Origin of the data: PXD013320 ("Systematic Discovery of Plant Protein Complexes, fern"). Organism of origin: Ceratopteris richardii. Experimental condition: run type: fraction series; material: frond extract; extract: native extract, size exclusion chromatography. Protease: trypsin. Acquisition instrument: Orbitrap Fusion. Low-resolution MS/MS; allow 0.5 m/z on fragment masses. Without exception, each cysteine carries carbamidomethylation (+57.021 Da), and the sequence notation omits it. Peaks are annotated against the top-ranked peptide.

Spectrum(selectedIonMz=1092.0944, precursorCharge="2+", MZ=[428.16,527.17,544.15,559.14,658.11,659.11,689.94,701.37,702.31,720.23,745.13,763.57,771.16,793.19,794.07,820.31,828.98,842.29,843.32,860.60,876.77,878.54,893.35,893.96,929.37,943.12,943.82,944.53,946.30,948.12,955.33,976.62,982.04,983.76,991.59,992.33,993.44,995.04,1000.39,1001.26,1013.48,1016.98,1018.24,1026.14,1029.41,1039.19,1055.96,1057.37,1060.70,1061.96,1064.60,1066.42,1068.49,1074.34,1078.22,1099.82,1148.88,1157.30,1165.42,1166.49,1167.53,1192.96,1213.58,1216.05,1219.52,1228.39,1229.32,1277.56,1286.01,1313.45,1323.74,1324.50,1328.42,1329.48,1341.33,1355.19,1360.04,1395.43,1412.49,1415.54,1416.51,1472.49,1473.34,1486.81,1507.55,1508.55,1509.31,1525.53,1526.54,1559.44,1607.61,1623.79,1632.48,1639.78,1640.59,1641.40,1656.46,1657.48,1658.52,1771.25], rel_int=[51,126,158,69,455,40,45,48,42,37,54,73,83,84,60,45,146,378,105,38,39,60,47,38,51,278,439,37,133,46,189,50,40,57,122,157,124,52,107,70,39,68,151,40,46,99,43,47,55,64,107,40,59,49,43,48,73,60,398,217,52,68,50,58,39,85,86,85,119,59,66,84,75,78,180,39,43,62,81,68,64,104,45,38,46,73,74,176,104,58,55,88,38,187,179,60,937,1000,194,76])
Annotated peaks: 544.15 [y5+] | 658.11 [y6+ +N] | 771.16 [y7+ +I] | 842.29 [y8+ +A] | 955.33 [y9+ +I] | 1068.49 [y10+ +I] | 1165.42 [y11+ +P] | 1328.42 [y12+ +Y] | 1415.54 [y13+ +S] | 1472.49 [y14+ +G] | 1656.46 [y16+ +PS] | 828.98 [y16++] | 992.33 [y19++ +LNV] | 428.16 [b4+] | 527.17 [b5+ +V] | 1018.24 [b10+] | 1228.39 [b12+ +PI] | 1341.33 [b13+ +I] | 1412.49 [b14+ +A] | 1525.53 [b15+ +I] | 1639.78 [b16+ +N] | 1000.39 [b10-H2O+] | 1324.50 [b13-NH3+] | 1507.55 [b15-H2O+] | 1508.55 [b15-NH3+] | 659.11 [y6+ isotope] | 843.32 [y8+ isotope] | 1166.49 [y11+ isotope] | 1329.48 [y12+ isotope] | 1416.51 [y13+ isotope] | 1473.34 [y14+ isotope] | 1526.54 [b15+ isotope] | 1640.59 [b16+ isotope] | 1657.48 [y16+ isotope]
Peptide call: LSLNVPSGSYPIIAINPGSQR (prob. 99%)
Matched intensity: 58%
Bond coverage: 13 of 20
Protein: non-specific serine/threonine protein kinase (KP509_09G101600, A0A8T2UA45)
Position in protein: 99-119
Taxon: Ceratopteris richardii